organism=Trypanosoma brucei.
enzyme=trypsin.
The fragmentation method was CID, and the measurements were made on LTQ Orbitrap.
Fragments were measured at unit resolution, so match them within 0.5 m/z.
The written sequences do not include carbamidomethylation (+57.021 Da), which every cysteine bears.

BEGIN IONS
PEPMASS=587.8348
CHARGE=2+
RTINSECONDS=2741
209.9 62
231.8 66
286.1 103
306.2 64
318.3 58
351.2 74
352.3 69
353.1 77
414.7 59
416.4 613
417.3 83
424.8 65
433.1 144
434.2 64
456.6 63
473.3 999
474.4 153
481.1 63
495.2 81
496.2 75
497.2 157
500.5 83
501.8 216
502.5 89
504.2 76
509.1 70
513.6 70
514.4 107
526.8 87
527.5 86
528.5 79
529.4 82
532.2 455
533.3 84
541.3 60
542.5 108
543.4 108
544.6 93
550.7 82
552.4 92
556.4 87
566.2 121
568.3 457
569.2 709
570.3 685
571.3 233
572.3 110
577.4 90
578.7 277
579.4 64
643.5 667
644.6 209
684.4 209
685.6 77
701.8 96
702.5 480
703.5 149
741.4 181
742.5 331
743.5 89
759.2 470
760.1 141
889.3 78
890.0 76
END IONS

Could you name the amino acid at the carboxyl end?
R = arginine.

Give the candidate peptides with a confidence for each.
TALFVGLGPSGR
Confidence: 0.99

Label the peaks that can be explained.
[(286.1, "b(3)"), (416.4, "y(4)"), (417.3, "y(4) isotope"), (433.1, "b(4)"), (473.3, "y(5)"), (474.4, "y(5) isotope"), (514.4, "b(5)-H2O"), (532.2, "b(5)"), (533.3, "b(5) isotope"), (643.5, "y(7)"), (644.6, "y(7) isotope"), (684.4, "b(7)-H2O"), (702.5, "b(7)"), (703.5, "b(7) isotope"), (741.4, "b(8)-H2O"), (742.5, "y(8)"), (743.5, "y(8) isotope")]

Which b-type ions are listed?
b3, b4, b5 and b7.